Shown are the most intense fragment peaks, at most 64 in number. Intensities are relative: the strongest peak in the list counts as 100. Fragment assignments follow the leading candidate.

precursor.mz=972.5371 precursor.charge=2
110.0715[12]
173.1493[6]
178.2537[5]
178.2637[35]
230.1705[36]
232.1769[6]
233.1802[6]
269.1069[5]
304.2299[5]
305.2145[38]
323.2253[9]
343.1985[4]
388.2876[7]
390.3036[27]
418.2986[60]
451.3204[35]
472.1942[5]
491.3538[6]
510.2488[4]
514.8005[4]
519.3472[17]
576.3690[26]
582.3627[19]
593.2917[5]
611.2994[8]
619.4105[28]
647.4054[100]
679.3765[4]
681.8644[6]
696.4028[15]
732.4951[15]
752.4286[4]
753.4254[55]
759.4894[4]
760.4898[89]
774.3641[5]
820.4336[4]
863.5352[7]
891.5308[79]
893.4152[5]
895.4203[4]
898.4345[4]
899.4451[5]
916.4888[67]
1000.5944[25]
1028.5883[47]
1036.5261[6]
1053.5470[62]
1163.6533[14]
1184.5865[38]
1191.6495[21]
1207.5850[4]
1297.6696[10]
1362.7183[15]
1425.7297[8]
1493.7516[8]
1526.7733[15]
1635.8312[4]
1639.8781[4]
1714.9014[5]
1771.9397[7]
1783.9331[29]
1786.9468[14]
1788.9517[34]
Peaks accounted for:
451.3204 y1 +K[TMTpro]
582.3627 y2 +M
696.4028 y3 +N
753.4254 y4 +G
916.4888 y5 +Y
1053.5470 y6 +H
1184.5865 y7 +M
1297.6696 y8 +I
1425.7297 y10 +GA
1526.7733 y11 +T
418.2986 b1 +[TMTpro]-L
519.3472 b2 +T
576.3690 b3 +G
647.4054 b4 +A
760.4898 b5 +I
891.5308 b6 +M
1028.5883 b7 +H
514.8005 b7++
1191.6495 b8 +Y
1362.7183 b10 +GN
681.8644 b10++
1493.7516 b11 +M
679.3765 y3-NH3
1036.5261 y6-NH3
390.3036 a1
491.3538 a2
619.4105 a4
732.4951 a5
863.5352 a6
1000.5944 a7
1163.6533 a8
269.1069 int(MH)
343.1985 int(TGAI)
472.1942 int(HYGN)
110.0715 immonium H
305.2145 whole tag
Likeliest peptide: [TMTpro]-LTGAIMHYGNMK[TMTpro] 0.99
Modified residues: a TMTpro tag on the N-terminus and a TMTpro tag on K12; Theoretical neutral mass: 1943.0618 Da; Error: -1.1 ppm; Matched intensity: 79%; Order not fixed by the main ion series: none

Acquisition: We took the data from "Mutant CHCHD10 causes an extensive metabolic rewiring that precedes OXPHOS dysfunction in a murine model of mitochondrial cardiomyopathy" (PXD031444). The sample analysed here came from Mus musculus. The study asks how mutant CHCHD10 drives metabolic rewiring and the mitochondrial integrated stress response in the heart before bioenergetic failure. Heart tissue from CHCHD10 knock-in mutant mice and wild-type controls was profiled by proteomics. Sample conditions: material: heart. The digestion used trypsin. Note that the data were acquired on Orbitrap Fusion Lumos with HCD fragmentation.